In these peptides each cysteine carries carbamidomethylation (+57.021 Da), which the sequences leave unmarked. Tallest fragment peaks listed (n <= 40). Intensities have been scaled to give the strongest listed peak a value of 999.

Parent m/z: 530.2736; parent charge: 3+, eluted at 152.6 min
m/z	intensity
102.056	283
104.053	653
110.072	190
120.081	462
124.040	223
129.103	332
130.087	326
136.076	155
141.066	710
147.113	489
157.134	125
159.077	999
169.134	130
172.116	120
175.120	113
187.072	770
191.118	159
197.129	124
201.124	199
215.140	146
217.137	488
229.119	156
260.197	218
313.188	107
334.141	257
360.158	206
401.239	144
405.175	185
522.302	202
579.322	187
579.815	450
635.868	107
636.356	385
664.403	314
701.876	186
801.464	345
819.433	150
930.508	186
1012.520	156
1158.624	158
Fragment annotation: 147.113 = y1 +K; 260.197 = y2 +L; 664.403 = y6; 801.464 = y7 +H; 401.239 = y7++; 930.508 = y8 +Q[Deamidated]; 522.302 = y9++ +L; 1158.624 = y10 +D; 579.815 = y10++; 636.356 = y11++ +L; 701.876 = y12++ +M; 187.072 = b2 +GE; 129.103 = y1-H2O; 130.087 = y1-NH3; 159.077 = a2; 201.124 = internal SL; 229.119 = internal LD; 360.158 = internal MLD; 102.056 = immonium E; 104.053 = immonium M; 110.072 = immonium H; 120.081 = immonium F
Possible sequences:
1) GEMLDLQ[Deamidated]HGSLFLK | very strong
PTMs: deamidation on Q7; Calculated monoisotopic mass: 1587.7967 Da; Mass error: +1.4 ppm; Share of listed intensity explained: 68%

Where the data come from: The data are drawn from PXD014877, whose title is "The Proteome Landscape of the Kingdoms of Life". Sample details: organism: Gallus gallus; fraction: high-pH fraction 7. The sample was digested using trypsin. Precursors were fragmented using HCD; instrument: Q Exactive.